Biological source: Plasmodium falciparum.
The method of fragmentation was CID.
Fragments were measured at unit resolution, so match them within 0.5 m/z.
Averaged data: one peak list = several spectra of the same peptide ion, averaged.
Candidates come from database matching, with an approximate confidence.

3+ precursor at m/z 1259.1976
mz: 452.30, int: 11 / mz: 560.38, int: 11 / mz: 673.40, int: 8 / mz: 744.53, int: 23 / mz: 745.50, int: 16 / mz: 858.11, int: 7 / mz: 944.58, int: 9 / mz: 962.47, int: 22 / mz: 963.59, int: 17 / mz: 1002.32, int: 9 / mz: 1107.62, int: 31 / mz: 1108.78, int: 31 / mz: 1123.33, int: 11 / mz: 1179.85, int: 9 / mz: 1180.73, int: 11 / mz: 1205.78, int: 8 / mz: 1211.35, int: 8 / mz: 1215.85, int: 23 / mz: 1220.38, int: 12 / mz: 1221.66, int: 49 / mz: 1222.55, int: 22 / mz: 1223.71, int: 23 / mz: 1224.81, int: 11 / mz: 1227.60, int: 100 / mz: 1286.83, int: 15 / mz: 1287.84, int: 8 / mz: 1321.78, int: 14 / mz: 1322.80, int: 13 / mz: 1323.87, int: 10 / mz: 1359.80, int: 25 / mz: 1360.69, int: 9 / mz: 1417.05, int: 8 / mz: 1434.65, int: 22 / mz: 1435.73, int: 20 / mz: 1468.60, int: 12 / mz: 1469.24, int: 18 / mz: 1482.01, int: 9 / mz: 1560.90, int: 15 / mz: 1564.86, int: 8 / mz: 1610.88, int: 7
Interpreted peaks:
b(20)(2+): 1227.60
y(10): 1107.62
y(7): 744.53
y(13): 1434.65
y(13) 13C: 1435.73
y(12): 1321.78
y(12) 13C: 1322.80
b(7)(2+): 452.30
y(5): 560.38
y(6): 673.40
y(11)-NH3: 1205.78
Peptide call: S(+79.97)TKEETFNNENDIEGNT(+79.97)EEIVDTFDALGLNEK
Assignment confidence: 20%
Other contenders: S(+79.97)TKEET(+79.97)FNNENDIEGNTEEIVDTFDALGLNEK (prob. 15%); S(+79.97)T(+79.97)KEETFNNENDIEGNTEEIVDTFDALGLNEK (prob. 15%); ST(+79.97)KEETFNNENDIEGNT(+79.97)EEIVDTFDALGLNEK (prob. 10%); anything else (prob. 40%)
The doubt is over which residue is modified.